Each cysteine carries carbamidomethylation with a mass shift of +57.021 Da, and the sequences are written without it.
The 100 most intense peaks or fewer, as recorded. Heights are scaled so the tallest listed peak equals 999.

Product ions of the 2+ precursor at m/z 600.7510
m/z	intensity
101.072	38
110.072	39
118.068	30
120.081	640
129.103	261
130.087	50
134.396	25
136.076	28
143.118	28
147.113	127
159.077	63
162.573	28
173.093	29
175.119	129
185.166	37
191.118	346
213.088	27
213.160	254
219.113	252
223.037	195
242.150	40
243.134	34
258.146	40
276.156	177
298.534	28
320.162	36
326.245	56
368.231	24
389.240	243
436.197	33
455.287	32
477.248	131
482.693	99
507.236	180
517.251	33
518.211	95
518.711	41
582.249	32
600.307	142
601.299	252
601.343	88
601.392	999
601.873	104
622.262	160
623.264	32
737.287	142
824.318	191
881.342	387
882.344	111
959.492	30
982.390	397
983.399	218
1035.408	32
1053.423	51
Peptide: FATGSDDATCR
Confidence: 99%
Theoretical neutral mass: 1199.4877 Da | Bond coverage: 9 of 10 | Precursor neutral mass: 1199.487 Da | Order not fixed by the main ion series: T9-C10
Assignments:
immonium F 120.081
y9 982.390
y8 881.342
a2 191.118
b2 219.113
y9 isotope 983.399
y7 824.318
y4 507.236
y5 622.262
y6 737.287
y1 175.119
y8 isotope 882.344
y9-H2O 2+ 482.693
y10-H2O 2+ 518.211
int(TG) 159.077
y10 1053.423
y10-H2O 2+ isotope 518.711
b3 320.162
y3 436.197
y5 isotope 623.264
y10-H2O 1035.408
int(AT) 173.093

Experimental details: The specimen is from Homo sapiens. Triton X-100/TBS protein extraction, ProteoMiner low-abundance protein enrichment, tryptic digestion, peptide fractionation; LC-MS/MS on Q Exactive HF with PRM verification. Experimental condition: material: bladder tissue; method: LC-MS/MS, Q Exactive HF. The fragments were produced by HCD.